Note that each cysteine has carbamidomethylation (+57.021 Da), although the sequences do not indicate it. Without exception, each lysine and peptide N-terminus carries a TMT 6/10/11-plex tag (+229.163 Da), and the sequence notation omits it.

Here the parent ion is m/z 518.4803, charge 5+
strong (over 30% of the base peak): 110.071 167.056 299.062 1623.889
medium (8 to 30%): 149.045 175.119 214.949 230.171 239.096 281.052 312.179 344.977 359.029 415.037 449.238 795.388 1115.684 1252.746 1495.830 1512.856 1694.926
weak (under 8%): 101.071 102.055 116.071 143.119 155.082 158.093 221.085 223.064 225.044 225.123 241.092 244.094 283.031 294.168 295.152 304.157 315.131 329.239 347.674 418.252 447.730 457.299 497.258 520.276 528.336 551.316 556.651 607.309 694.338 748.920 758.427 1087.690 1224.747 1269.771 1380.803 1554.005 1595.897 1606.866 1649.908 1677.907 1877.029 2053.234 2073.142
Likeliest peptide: VQATEKHQDQAVTSSAHHR 0.99
Mods: only the fixed ones
Formula: C103[13C]8H180N34[15N]2O35
Precursor error: +1.2 ppm
Intensity explained: 51%
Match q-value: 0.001
Order not fixed by the main ion series: T4-E5
Explained peaks: 101.07 = Imm-Q | 102.06 = Imm-E | 110.07 = Imm-H | 158.09 = y1-NH3 | 175.12 = y1 | 225.12 = y3^2 | 230.17 = tag ion | 244.09 = internal QD | 294.17 = y2-H2O | 295.15 = y2-NH3 | 304.16 = y5^2 | 312.18 = y2 | 315.13 = internal DQA | 329.24 = b1 | 347.67 = y6^2 | 418.25 = b7^3 | 447.73 = y8^2 | 449.24 = y3 | 457.30 = b2 | 520.28 = y4 | 528.34 = b3 | 607.31 = y5 | 694.34 = y6 | 758.43 = b5 | 795.39 = y7 | 1087.69 = a6 | 1115.68 = b6 | 1224.75 = a7 | 1252.75 = b7 | 1380.80 = b8 | 1495.83 = b9 | 1595.90 = a10 | 1606.87 = b10-NH3 | 1623.89 = b10 | 1677.91 = b11-NH3 | 1694.93 = b11 | 1877.03 = b13-H2O

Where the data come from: Source species: Homo sapiens. Enzyme: trypsin. Instrument | Q Exactive HF-X. Processing: isotope clusters collapsed and converted to charge 1; other peaks left as measured.